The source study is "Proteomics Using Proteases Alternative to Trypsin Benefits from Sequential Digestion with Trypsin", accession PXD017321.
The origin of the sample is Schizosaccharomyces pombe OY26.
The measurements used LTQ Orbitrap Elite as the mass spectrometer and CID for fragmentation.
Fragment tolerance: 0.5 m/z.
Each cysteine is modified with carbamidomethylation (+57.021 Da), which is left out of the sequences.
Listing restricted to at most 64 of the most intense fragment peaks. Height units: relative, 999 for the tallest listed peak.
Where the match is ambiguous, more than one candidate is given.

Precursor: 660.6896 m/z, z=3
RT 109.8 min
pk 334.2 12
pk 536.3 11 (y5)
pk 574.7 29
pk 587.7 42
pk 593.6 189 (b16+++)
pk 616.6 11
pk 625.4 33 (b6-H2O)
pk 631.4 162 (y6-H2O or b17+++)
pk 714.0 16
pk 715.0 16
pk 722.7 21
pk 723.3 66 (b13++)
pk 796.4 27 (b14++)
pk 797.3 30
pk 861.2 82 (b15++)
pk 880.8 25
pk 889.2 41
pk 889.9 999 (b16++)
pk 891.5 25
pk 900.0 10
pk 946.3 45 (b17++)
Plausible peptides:
- DIKQASNFLRGTIFEGLA [probable, 90%]
Mods: none | Calculated mass: 1979.0476 Da | Explained intensity: 85% | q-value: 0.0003 | Protein: Sulfite reductase [NADPH] subunit beta (sir1, Q1K9C2) | Location: 898-915 | Protein's organism: Schizosaccharomyces pombe | Observed mass: 1979.047 Da | Order not shown by the fragments: D1-I13